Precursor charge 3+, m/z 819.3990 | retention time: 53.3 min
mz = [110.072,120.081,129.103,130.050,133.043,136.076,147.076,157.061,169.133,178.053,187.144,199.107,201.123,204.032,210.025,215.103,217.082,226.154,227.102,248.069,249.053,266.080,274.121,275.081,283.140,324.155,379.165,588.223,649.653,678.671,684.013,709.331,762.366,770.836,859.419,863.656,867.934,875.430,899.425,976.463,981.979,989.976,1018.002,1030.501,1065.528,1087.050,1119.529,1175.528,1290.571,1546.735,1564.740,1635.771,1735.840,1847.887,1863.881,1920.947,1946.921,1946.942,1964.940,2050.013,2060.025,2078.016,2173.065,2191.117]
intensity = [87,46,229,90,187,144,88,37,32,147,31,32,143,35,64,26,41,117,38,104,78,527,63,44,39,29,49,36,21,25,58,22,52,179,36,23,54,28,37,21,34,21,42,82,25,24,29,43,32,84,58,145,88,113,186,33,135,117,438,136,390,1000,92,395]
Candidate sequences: {"NC(+57.02)FAIRHFENKFAVETLIC(+57.02)S": 0.99}
Formula: C109H166N30O31S2; Theoretical neutral mass: 2455.1777 Da; Error: -1.0 ppm; Matched intensity: 66%; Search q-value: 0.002; Source protein: Integral membrane protein 2B (ITM2B, Q9Y287); Residues: 247-266; Organism: Homo sapiens; Precursor neutral mass: 2455.175 Da; Residues the ladder does not order: N1-C2, A4-R6, F8-E9, N10-K11, C19-S20
Annotated peaks: 266.080 is y2, 379.165 is y3, 1018.002 is y17 2+, 275.081 is b2, 762.366 is b6, 899.425 is b7, 1175.528 is b9, 709.331 is b11 2+, 1564.740 is b12, 1635.771 is b13, 867.934 is b14 2+, 1863.881 is b15, 1964.940 is b16, 2078.016 is b17, 2191.117 is b18, 248.069 is y2-H2O, 1546.735 is b12-H2O, 859.419 is b14-NH3 2+, 1946.942 is b16-H2O, 2060.025 is b17-H2O, 1030.501 is b17-H2O 2+, 2173.065 is b18-H2O, 1087.050 is b18-H2O 2+, 2050.013 is a17, 274.121 is internal-IC(+57.02), 110.072 is H immonium, 120.081 is F immonium, 133.043 is C(cam) immonium

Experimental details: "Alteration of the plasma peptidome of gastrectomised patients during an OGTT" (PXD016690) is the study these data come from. This one is from Homo sapiens. Sample conditions: material: blood plasma; extract: acetonitrile precipitation and HLB solid-phase extraction (peptides). No protease step here; the peptides were measured undigested. The mass spectrometer used for acquisition was Q Exactive.